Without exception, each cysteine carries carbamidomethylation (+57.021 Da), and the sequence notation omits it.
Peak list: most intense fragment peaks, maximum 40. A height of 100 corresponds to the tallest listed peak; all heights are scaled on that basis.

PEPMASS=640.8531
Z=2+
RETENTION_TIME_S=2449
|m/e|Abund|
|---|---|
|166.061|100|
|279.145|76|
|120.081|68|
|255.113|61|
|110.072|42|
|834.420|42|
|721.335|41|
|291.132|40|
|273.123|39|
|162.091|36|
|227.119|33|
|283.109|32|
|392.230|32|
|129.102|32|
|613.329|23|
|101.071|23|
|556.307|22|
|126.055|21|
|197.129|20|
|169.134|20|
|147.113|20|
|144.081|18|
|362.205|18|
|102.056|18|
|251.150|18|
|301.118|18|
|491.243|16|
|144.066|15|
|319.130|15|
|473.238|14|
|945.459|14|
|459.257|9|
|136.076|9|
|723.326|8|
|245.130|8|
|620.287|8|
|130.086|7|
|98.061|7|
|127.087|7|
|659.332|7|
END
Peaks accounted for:
110.07,immonium H
129.10,y1-H2O
130.09,y1-NH3
136.08,immonium Y
147.11,y1
166.06,b1
251.15,a2
279.15,b2
362.21,y4
392.23,b3
459.26,y5
556.31,y6
613.33,y7
Proposed peptides:
- [Formyl]-HILLYGPPGTGK 80%
- anything else 20%
Precursor neutral mass: 1279.692 Da

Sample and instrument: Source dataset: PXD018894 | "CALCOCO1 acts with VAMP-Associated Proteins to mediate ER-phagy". Sample from Homo sapiens. The sample: strain: Flp-In T-REx HEK293; material: cell lysate; genotype: stable expression of EGFP-CALCOCO1; treatment: bait: EGFP-CALCOCO1; extract: GFP immunoprecipitate. Digest: trypsin. Mass spectrometer Q Exactive, fragmentation HCD.